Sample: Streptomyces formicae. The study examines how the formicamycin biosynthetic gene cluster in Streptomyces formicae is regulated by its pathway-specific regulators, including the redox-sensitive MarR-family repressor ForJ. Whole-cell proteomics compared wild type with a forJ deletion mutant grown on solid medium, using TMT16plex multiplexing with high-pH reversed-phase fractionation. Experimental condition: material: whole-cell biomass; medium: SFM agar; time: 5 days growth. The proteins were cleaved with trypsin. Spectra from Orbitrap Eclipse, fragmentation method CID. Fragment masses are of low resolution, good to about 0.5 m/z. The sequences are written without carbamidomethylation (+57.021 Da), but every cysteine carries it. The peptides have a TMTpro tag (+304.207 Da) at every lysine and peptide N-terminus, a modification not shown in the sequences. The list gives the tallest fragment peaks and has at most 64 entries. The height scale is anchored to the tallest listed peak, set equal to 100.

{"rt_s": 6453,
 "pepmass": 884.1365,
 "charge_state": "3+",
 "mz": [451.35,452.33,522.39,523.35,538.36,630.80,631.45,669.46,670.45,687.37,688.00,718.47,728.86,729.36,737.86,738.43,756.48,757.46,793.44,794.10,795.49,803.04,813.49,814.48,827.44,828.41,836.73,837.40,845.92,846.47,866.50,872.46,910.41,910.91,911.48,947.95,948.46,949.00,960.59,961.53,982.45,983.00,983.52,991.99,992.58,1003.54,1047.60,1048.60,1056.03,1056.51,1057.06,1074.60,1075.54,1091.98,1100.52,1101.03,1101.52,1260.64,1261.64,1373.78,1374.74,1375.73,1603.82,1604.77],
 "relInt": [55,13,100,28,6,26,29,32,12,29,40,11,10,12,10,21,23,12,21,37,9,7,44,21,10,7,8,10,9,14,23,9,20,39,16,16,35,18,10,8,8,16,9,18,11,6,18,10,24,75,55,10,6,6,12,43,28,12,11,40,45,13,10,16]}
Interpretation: AADGVGDLADAITESFGSFAK
P(correct): 0.99
Mods: only the fixed ones
Error: +3.5 ppm
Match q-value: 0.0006
From protein: Superoxide dismutase (KY5_2762, A0A291Q7L3)
Position in protein: 96-116
Organism: Streptomyces formicae
Order not shown by the fragments: A1-V5, G6-L8, D10-A11
Assignments:
m/z 522.39: y2
m/z 451.35: y1
m/z 813.49: y5
m/z 1101.03: b20++
m/z 1373.78: b12
m/z 948.46: b17++
m/z 669.46: y3
m/z 523.35: y2 M+1
m/z 630.80: b11++
m/z 1056.03: b19-H2O++
m/z 756.48: y4
m/z 814.48: y5 M+1
m/z 793.44: b14-H2O++
m/z 1047.60: y7
m/z 452.33: y1 M+1
m/z 670.45: y3 M+1
m/z 1260.64: b11
m/z 718.47: b5
m/z 1261.64: b11 M+1
m/z 737.86: b13++
m/z 960.59: y6
m/z 1603.82: b14
m/z 1074.60: b9
m/z 1048.60: y7 M+1
m/z 728.86: b13-H2O++
m/z 845.92: b15++
m/z 795.49: y5-H2O
m/z 1075.54: b9 M+1
m/z 1003.54: b8